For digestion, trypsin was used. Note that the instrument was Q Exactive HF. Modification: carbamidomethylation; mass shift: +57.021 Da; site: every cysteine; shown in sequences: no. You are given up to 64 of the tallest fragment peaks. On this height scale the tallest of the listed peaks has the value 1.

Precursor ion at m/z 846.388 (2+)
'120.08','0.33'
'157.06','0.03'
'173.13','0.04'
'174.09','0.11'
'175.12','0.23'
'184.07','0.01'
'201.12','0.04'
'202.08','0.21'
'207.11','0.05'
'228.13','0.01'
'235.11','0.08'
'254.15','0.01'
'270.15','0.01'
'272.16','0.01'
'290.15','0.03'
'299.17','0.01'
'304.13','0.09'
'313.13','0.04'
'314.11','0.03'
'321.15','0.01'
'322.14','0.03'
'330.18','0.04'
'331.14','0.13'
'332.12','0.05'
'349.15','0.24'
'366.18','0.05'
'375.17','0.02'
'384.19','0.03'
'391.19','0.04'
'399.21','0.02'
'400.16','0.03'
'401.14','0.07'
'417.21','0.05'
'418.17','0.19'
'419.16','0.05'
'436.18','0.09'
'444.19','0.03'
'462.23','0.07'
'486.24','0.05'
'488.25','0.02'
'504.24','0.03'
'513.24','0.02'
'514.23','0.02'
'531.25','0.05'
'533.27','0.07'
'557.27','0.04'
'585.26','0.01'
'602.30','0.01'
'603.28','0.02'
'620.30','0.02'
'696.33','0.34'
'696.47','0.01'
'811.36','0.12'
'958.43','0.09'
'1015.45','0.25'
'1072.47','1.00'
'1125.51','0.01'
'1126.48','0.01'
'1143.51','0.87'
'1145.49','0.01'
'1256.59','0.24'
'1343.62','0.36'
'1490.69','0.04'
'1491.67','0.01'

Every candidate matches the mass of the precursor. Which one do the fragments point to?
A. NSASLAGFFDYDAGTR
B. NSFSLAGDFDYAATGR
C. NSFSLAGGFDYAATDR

C, that is, NSFSLAGGFDYAATDR.

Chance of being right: 99%
Fragment ions: 120.08 (Imm-F), 173.13 (internal SL-CO), 174.09 (a_2), 175.12 (y_1), 184.07 (b_2-H2O), 201.12 (internal SL), 202.08 (b_2), 207.11 (internal SF-CO), 235.11 (internal SF), 254.15 (internal SLA-H2O), 272.16 (internal SLA), 290.15 (y_2), 299.17 (internal LAGG), 304.13 (internal SFS-H2O), 321.15 (a_3), 322.14 (internal SFS), 331.14 (b_3-H2O), 332.12 (b_3-NH3), 349.15 (b_3), 391.19 (y_3), 418.17 (b_4-H2O), 436.18 (b_4), 462.23 (y_4), 531.25 (b_5-H2O), 533.27 (y_5), 602.30 (b_6-H2O), 603.28 (b_6-NH3), 620.30 (b_6), 696.33 (y_6), 811.36 (y_7), 958.43 (y_8), 1015.45 (y_9), 1072.47 (y_10), 1125.51 (y_11-H2O), 1126.48 (y_11-NH3), 1143.51 (y_11), 1256.59 (y_12), 1343.62 (y_13), 1490.69 (y_14)